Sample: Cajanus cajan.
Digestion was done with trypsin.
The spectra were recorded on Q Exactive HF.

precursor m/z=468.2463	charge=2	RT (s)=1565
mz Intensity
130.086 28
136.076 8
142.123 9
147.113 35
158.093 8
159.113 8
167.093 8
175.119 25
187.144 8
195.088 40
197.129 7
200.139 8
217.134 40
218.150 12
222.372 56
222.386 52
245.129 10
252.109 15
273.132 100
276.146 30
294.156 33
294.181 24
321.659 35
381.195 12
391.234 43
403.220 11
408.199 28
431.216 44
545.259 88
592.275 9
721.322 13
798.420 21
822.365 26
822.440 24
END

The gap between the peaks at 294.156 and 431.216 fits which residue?
Subtraction gives 137.060, which matches the residue mass of histidine (H) (137.059).

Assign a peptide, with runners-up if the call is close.
HGVHNPFK
Chance of being right: 99%
Alternatives: none found

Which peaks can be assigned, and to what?
130.086 y1-NH3 | 147.113 y1 | 167.093 a2 | 195.088 b2 | 217.134 int(PF-CO) | 245.129 int(PF) | 252.109 int(HN) | 273.132 b5^2 | 276.146 b3-H2O | 294.156 b3 | 294.181 y2 | 321.659 b6^2 | 391.234 y3 | 403.220 a4 | 408.199 int(GVHN) | 431.216 b4 | 545.259 b5 | 798.420 y7